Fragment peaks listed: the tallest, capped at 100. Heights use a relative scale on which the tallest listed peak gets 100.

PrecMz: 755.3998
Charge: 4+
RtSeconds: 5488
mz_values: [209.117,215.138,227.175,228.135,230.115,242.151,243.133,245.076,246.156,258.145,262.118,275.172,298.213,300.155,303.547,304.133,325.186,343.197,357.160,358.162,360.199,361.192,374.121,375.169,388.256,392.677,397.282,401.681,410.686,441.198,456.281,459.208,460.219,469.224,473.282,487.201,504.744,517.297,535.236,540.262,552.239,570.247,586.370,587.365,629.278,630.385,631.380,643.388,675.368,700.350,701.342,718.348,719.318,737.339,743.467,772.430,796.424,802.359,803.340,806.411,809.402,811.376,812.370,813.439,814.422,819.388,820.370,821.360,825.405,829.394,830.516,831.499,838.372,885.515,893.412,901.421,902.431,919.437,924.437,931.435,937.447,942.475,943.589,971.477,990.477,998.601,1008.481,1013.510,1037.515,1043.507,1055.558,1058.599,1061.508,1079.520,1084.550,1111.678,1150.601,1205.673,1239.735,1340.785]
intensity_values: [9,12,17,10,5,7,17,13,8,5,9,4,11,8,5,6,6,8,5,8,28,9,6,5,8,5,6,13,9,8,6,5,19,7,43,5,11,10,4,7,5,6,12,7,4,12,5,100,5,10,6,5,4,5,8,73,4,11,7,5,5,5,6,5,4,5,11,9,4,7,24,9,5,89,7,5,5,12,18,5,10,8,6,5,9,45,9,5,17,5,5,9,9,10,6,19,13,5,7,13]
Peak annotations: 246.156 = y2, 360.199 = y3, 473.282 = y4, 586.370 = y5, 643.388 = y6, 772.430 = y7, 885.515 = y8, 998.601 = y9, 1111.678 = y10, 1239.735 = y11, 1340.785 = y12, 304.133 = b3, 375.169 = b4, 838.372 = b8, 937.447 = b9, 1008.481 = b10, 1079.520 = b11, 357.160 = b4-H2O, 719.318 = b7-H2O, 820.370 = b8-H2O, 919.437 = b9-H2O, 990.477 = b10-H2O, 1061.508 = b11-H2O, 215.138 = int. LT, 228.135 = int. IN, 230.115 = int. TQ, 242.151 = int. QL, 243.133 = int. LE, 245.076 = int. ED, 262.118 = int. FN, 300.155 = int. LEG, 325.186 = int. LTQ-H2O, 343.197 = int. LTQ, 358.162 = int. LED, 374.121 = int. EDE, 456.281 = int. LTQL, 459.208 = int. DELT, 487.201 = int. LEDE
Putative peptide: MATAFNTTVAALEDELTQLILEGLINAR
Confidence in the match: 99%
Alternative assignments: none
Elemental formula: C132H220N34O44S | Mass error: -1.4 ppm | Backbone bonds with an ion: 17 of 27 | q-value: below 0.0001 | Protein's organism: Bos taurus | Neutral mass: 3017.570 Da | Order not fixed by the main ion series: M1-T3, F5-T8, L12-L16, A27-R28
Apparently also in the isolation window: IIAVYDLGGGTFDISILEIQK/3 at m/z 755.75, with 227.175 = b2, 275.172 = y2, 298.213 = b3, 388.256 = y3, 397.282 = b4, 517.297 = y4, 630.385 = y5, 675.368 = b6, 743.467 = y6, 1205.673 = y10

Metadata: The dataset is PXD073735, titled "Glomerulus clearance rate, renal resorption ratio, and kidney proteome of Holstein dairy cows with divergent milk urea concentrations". The specimen is from Bos taurus. Conditions of this sample: strain: German Holstein; material: kidney cortex and medulla; medium: total mixed ration, 15% crude protein. Protease for the digest: trypsin. The peptides were measured on Q Exactive HF.